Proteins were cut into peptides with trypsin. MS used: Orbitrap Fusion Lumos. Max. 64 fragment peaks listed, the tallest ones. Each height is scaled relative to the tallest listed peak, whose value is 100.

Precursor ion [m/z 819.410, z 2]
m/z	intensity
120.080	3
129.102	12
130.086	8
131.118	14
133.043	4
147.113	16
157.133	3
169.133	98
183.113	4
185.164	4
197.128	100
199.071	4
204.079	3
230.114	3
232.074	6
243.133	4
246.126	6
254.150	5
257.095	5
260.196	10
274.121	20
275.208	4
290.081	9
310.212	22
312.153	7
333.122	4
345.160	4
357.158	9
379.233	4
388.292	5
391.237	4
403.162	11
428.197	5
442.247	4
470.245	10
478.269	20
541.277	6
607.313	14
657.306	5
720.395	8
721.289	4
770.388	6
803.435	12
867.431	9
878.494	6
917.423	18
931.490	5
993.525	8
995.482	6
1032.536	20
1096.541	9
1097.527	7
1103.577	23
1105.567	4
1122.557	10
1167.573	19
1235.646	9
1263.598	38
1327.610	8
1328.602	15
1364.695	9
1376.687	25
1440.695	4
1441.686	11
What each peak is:
* 120.080 = imm F
* 129.102 = y1-H2O
* 130.086 = y1-NH3
* 133.043 = imm C(cam)
* 147.113 = y1
* 246.126 = a2
* 274.121 = b2
* 275.208 = y2
* 388.292 = y3
* 403.162 = b3
* 878.494 = y7
* 993.525 = y8
* 1122.557 = y9
* 1235.646 = y10
* 1364.695 = y11
Interpretation: LC[Carbamidomethyl]ELEDFVEDLKK
Reliability: high
Chemical formula: C72H116N16O25S
Monoisotopic mass: 1636.8018 Da
Bond coverage: 8 of 12
Order not shown by the fragments: L1-C2, F7-D10
Likely also present: PVIC[Carbamidomethyl]ATQM[Oxidation]LESMIK [z=2] - b2 197.128, y2 260.196, b3 310.212, y3 391.237, b4 470.245, y4 478.269, b5 541.277, y5 607.313, y6 720.395, b7 770.388, y7 867.431, b8 917.423, y8 995.482, y9 1096.541, y10 1167.573, y11 1327.610, y12 1440.695